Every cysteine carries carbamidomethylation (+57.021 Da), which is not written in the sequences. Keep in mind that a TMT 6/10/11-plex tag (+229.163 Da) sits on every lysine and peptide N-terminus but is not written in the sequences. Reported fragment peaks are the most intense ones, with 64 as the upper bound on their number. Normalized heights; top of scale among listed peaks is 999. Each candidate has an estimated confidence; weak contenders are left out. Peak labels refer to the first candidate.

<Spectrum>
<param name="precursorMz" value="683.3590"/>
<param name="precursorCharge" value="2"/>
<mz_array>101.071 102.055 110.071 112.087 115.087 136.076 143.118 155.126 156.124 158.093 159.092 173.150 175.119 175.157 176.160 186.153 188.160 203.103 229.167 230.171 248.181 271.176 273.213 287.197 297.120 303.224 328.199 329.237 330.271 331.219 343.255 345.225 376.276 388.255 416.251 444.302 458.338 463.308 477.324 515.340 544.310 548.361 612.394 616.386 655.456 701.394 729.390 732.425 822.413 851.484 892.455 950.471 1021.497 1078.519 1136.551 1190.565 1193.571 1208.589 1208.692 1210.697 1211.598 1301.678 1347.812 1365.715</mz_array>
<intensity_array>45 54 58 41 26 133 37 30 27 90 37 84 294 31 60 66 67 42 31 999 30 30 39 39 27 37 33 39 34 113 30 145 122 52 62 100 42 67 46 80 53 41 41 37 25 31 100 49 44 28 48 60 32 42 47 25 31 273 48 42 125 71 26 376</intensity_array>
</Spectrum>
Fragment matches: immonium Q (101.071), immonium E (102.055), immonium R-17 (112.087), immonium Y (136.076), y1-17 (158.093), immonium W (159.092), y1 (175.119), cleaved tag (230.171), y2-17 (271.176), y3-17 (328.199), y3 (345.225), a1 (388.255), b1 (416.251), b2 (544.310), a4 (701.394), b4 (729.390), y7 (822.413), b5 (892.455), y8 (950.471), b6 (1021.497), b7 (1078.519), p (1365.715)
Matches:
- WQGQYEGLR (confident)
Calculated mass: 1364.7040 Da | Error: -0.4 ppm | Protein: Laminin subunit alpha-5 (LAMA5, O15230) | Location: 2660-2668 | Protein's organism: Homo sapiens | Precursor neutral mass: 1364.703 Da

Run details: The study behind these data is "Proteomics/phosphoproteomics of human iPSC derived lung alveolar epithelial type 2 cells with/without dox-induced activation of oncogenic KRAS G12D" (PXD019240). Origin (species): Homo sapiens. Conditions of this sample: strain: iPSC line with NKX2-1 GFP and SFTPC tdTomato reporters; material: iPSC-derived alveolar epithelial type 2 cells; genotype: doxycycline-inducible KRAS G12D in AAVS1; extract: whole proteome; tmt mix: doxycycline vs vehicle. The peptides come from proteins digested with trypsin. The mass spectrometer used for acquisition was Q Exactive HF-X. Fragment m/z values are singly charged equivalents where a charge could be assigned, and as recorded otherwise.